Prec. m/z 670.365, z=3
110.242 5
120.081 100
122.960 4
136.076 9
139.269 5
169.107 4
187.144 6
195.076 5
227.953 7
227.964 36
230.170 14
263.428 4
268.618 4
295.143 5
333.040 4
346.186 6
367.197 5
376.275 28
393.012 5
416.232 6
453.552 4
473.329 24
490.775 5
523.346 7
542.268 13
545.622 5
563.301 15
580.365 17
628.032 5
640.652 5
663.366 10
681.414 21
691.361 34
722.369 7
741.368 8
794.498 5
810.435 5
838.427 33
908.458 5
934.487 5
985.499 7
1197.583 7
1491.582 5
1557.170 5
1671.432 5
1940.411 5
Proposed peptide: (tmt)-EGFQFFETLTGFK(tmt)
Confidence: 99%
Alternative assignments: none close
Formula: C91[13C]8H143N17[15N]2O25
Bond coverage: 10 of 12
From protein: AT28824p (Pgm2a, Q86NU8)
Protein positions: 416-428
Measured neutral mass: 2008.073 Da
Labelled peaks: 376.28 (y1) | 523.35 (y2) | 580.37 (y3) | 681.41 (y4) | 794.50 (y5) | 416.23 (b2) | 563.30 (b3) | 691.36 (b4) | 838.43 (b5) | 985.50 (b6) | 1197.58 (b8-H2O) | 663.37 (a4) | 810.44 (a5) | 295.14 (int. FF) | 120.08 (F immonium) | 230.17 (whole tag)

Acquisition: Sample origin: Drosophila melanogaster. Recorded for this sample: material: embryos; time: 18-24 h after egg laying; extract: anti-HA immunoprecipitation; mixed conditions: BRWD3-HA IP and Oregon-R control IP, 3 replicates each. Enzymatic digestion was performed using trypsin. Fragmentation by HCD; spectra measured on Orbitrap Fusion.